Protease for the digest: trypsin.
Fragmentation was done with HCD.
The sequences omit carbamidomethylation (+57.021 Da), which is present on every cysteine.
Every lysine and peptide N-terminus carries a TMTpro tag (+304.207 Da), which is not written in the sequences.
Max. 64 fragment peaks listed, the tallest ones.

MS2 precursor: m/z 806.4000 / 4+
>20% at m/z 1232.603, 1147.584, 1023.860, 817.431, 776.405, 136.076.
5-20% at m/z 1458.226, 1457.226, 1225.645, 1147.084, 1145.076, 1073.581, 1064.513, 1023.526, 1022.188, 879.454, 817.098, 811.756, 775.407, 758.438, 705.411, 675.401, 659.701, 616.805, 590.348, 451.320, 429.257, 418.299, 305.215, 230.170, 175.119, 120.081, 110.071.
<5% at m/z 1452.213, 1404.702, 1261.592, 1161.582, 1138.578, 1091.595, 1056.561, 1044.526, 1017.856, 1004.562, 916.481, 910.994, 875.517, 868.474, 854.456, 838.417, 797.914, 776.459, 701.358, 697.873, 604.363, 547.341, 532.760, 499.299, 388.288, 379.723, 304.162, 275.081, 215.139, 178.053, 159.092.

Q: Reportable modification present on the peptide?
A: The answer is no.

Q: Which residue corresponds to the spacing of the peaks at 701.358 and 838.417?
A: Here the gap is 137.059, a match for histidine (H) with its residue mass of 137.059.

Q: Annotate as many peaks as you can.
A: 175.119 y1 +R, 499.299 y4 +NPL, 701.358 y6 +SD, 838.417 y7 +H, 1064.513 y9 +PE, 532.760 y9^2, 1232.603 y11 +PA, 616.805 y11^2, 547.341 b2 +EL, 604.363 b3 +G, 675.401 b4 +A, 875.517 b6 +TV, 1004.562 b7 +E, 1091.595 b8 +S, 758.438 b5-H2O, 1073.581 b8-H2O, 275.081 int. CGG, 110.071 H immonium, 136.076 Y immonium, 305.215 tag ion

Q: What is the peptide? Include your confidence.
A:
  ELGATVESYVSYCGGLPAPEHSDNPLR: 0.98

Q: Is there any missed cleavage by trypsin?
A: No, none.

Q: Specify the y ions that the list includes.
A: y1, y4, y6, y7, y9 and y11.

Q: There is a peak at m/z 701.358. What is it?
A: The peak at m/z 701.358 is assigned to y6, which represents the last 6 residues (SDNPLR), charge 1+.

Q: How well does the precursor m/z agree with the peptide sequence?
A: A theoretical m/z of 806.3979 puts the error at +2.6 ppm.